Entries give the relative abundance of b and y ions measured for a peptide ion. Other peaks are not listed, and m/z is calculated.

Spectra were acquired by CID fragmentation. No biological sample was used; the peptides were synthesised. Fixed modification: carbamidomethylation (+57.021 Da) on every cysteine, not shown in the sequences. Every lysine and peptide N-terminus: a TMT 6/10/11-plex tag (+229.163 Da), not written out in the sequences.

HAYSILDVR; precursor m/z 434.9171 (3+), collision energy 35
* 175.119(40) y1
* 219.637(20) b2^2+
* 251.653(20) y4^2+
* 274.187(930) y2
* 301.168(200) b3^2+
* 308.195(40) y5^2+
* 344.684(230) b4^2+
* 351.711(20) y6^2+
* 367.229(140) b1
* 389.214(190) y3
* 401.226(180) b5^2+
* 438.266(80) b2
* 457.768(70) b6^2+
* 502.298(390) y4
* 515.282(1000) b7^2+
* 564.816(20) b8^2+
* 601.330(100) b3
* 615.382(100) y5
* 688.362(120) b4
* 702.414(230) y6
* 801.446(50) b5
* 865.478(10) y7

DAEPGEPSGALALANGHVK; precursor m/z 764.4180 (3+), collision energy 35
* 306.705(40) y3^2+
* 335.216(30) y4^2+
* 345.197(60) b1
* 376.276(330) y1
* 392.237(50) y5^2+
* 416.234(50) b2
* 427.756(40) y6^2+
* 475.344(180) y2
* 484.298(40) y7^2+
* 519.817(50) y8^2+
* 545.277(310) b3
* 576.359(60) y9^2+
* 611.877(50) y10^2+
* 612.403(340) y3
* 640.388(60) y11^2+
* 642.330(90) b4
* 669.424(170) y4
* 683.904(50) y12^2+
* 699.351(110) b5
* 732.430(1000) y13^2+
* 783.467(190) y5
* 796.952(60) y14^2+
* 825.462(30) y15^2+
* 828.394(550) b6
* 854.505(210) y6
* 873.989(130) y16^2+
* 908.955(70) b17^2+
* 925.446(40) b7
* 938.510(30) y17^2+
* 958.489(160) b18^2+
* 967.589(200) y7
* 974.029(60) y18^2+
* 1012.478(40) b8
* 1038.626(100) y8
* 1069.500(160) b9
* 1140.537(90) b10
* 1151.710(40) y9
* 1253.621(40) b11
* 1279.768(10) y11
* 1324.658(40) b12
* 1437.742(30) b13
* 1508.779(20) b14
* 1679.844(20) b16

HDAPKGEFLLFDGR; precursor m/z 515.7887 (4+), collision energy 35
* 175.119(50) y1
* 232.140(110) y2
* 247.622(30) y4^2+
* 277.150(50) b3^2+
* 304.164(30) y5^2+
* 336.539(50) b5^3+
* 347.167(60) y3
* 355.547(60) b6^3+
* 360.706(20) y6^2+
* 398.561(320) b7^3+
* 434.240(30) y7^2+
* 447.584(910) b8^3+
* 470.936(20) y10^3+
* 482.256(20) b2
* 485.278(1000) b9^3+
* 494.236(420) y4
* 498.761(100) y8^2+
* 503.287(60) y11^3+
* 504.306(130) b5^2+
* 522.973(70) b10^3+
* 532.816(30) b6^2+
* 553.293(60) b3
* 565.309(10) y13^3+
* 571.996(40) b11^3+
* 597.338(190) b7^2+
* 607.320(280) y5
* 610.338(360) b12^3+
* 629.345(170) b13^3+
* 650.346(10) b4
* 670.872(160) b8^2+
* 705.901(20) y10^2+
* 720.404(80) y6
* 727.414(220) b9^2+
* 754.427(70) y11^2+
* 783.956(50) b10^2+
* 857.490(20) b11^2+
* 867.472(40) y7

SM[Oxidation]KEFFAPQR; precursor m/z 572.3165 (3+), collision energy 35
* 175.119(112) y1
* 317.202(51) b1
* 383.206(184) y6^2+
* 400.230(102) y3
* 411.251(31) b3^2+
* 471.267(82) y4
* 475.773(224) b4^2+
* 549.307(153) b5^2+
* 618.336(143) y5
* 622.841(398) b6^2+
* 626.356(979) y8^2+
* 658.360(1000) b7^2+
* 699.874(71) y9^2+
* 706.886(51) b8^2+
* 765.404(265) y6
* 770.915(775) b9^2+
* 894.447(41) y7

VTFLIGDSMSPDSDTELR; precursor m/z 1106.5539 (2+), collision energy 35
* 329.239(60) b1
* 430.286(130) b2
* 518.293(310) y4
* 577.355(330) b3
* 633.320(20) y5
* 690.439(620) b4
* 720.352(590) y6
* 803.523(470) b5
* 818.380(20) y15^2+
* 835.379(20) y7
* 860.544(120) b6
* 932.432(250) y8
* 975.571(900) b7
* 1019.464(200) y9
* 1062.603(140) b8
* 1150.505(90) y10
* 1193.644(110) b9
* 1237.536(1000) y11
* 1280.676(230) b10
* 1352.563(110) y12
* 1409.585(650) y13
* 1492.755(300) b12
* 1522.669(270) y14
* 1579.787(10) b13
* 1635.753(120) y15
* 1694.814(140) b14
* 1782.821(70) y16
* 1795.862(10) b15
* 1883.869(150) y17
* 1924.905(50) b16

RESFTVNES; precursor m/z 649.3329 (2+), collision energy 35
* 349.135(20) y3
* 375.211(10) b4^2+
* 386.271(40) b1
* 425.735(70) b5^2+
* 448.204(20) y4
* 475.269(70) b6^2+
* 515.314(50) b2
* 532.290(540) b7^2+
* 549.251(10) y5
* 596.812(1000) b8^2+
* 602.346(20) b3
* 749.414(30) b4
* 850.462(60) b5
* 949.530(90) b6
* 1063.573(50) b7

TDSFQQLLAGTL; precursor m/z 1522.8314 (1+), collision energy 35
* 446.245(50) b2
* 533.277(40) b3
* 680.345(80) b4
* 808.404(200) b5
* 936.462(570) b6
* 1049.547(810) b7
* 1162.631(1000) b8
* 1233.668(920) b9
* 1290.689(260) b10
* 1391.737(240) b11

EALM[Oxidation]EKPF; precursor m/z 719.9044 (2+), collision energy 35
* 263.139(30) y2
* 359.213(170) b1
* 430.250(150) b2
* 543.334(300) b3
* 588.839(1000) b6^2+
* 620.397(230) y3
* 637.365(120) b7^2+
* 690.369(100) b4
* 749.440(90) y4
* 819.412(220) b5
* 896.475(90) y5
* 1009.559(60) y6
* 1080.596(120) y7
* 1176.670(40) b6

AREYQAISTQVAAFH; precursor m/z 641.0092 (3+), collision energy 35
* 303.145(60) y2
* 374.182(30) y3
* 439.240(20) b5^2+
* 445.219(30) y4
* 474.759(40) b6^2+
* 531.301(90) b7^2+
* 544.288(20) y5
* 574.817(40) b8^2+
* 625.341(40) b9^2+
* 689.370(420) b10^2+
* 738.904(350) b11^2+
* 773.394(10) y7
* 774.423(570) b12^2+
* 809.941(1000) b13^2+
* 810.910(270) y14^2+
* 860.426(30) y8
* 883.475(480) b14^2+
* 948.510(10) b6
* 1061.594(30) b7

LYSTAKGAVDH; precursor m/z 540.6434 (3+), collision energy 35
* 156.077(30) y1
* 271.104(50) y2
* 343.254(10) b1
* 370.172(20) y3
* 428.248(20) y6^2+
* 463.766(20) y7^2+
* 498.231(20) y5
* 506.318(30) b2
* 514.290(10) y8^2+
* 561.850(100) b6^2+
* 590.361(40) b7^2+
* 625.879(210) b8^2+
* 639.338(30) y10^2+
* 675.413(360) b9^2+
* 694.397(10) b4
* 732.927(1000) b10^2+
* 926.526(10) y7